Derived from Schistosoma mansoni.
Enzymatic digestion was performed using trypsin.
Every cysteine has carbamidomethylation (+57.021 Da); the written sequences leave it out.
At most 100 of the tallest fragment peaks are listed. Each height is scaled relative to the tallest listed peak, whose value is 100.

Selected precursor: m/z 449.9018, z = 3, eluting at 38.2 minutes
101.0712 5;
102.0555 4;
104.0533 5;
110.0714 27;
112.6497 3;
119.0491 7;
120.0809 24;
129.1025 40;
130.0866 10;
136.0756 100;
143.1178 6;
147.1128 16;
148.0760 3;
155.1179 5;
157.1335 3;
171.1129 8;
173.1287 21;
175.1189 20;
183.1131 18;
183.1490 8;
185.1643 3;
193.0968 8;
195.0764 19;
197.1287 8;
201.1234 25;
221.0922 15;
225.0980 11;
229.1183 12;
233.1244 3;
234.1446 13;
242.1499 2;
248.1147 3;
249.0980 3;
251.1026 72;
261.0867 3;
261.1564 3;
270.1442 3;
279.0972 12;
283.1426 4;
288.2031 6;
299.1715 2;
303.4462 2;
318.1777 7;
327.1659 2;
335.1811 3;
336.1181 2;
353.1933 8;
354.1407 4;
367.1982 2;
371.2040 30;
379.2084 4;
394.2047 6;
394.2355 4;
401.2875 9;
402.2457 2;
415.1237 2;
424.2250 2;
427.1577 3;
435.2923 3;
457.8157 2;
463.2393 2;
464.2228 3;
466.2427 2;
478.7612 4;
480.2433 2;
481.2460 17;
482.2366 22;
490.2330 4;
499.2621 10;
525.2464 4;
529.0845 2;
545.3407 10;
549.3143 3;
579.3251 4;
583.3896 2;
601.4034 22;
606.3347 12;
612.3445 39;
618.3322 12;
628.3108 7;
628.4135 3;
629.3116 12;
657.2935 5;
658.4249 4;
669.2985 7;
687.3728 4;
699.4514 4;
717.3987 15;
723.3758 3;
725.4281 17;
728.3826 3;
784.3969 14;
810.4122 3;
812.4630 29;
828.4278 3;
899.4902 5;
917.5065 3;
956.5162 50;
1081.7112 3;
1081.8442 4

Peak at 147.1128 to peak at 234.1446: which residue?
Difference 87.0318, in line with serine (S) (residue mass 87.0320).

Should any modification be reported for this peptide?
No, none to report.

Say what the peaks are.
m/z 147.1128: y1
m/z 234.1446: y2
m/z 371.2040: y3
m/z 499.2621: y4
m/z 612.3445: y5
m/z 725.4281: y6
m/z 812.4630: y7
m/z 899.4902: y8
m/z 956.5162: y9
m/z 478.7612: y9++
m/z 229.1183: b2
m/z 129.1025: y1-H2O
m/z 130.0866: y1-NH3
m/z 353.1933: y3-H2O
m/z 482.2366: y4-NH3
m/z 201.1234: a2
m/z 193.0968: internal-YG-CO
m/z 221.0922: internal-YG
m/z 225.0980: internal-HS
m/z 242.1499: internal-LQ
m/z 251.1026: internal-DY-CO
m/z 279.0972: internal-DY
m/z 336.1181: internal-DYG
m/z 379.2084: internal-LQH
m/z 466.2427: internal-LQHS
m/z 101.0712: immonium Q
m/z 110.0714: immonium H
m/z 136.0756: immonium Y

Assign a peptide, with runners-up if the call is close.
IDYGSSLLQHSK
How sure: 99%
Probably mixed in: TDHPFAPITVVSNNRK, charge 4, m/z 449.74; its peaks: b3 354.1407, y5 618.3322, b6 669.2985, y6 717.3987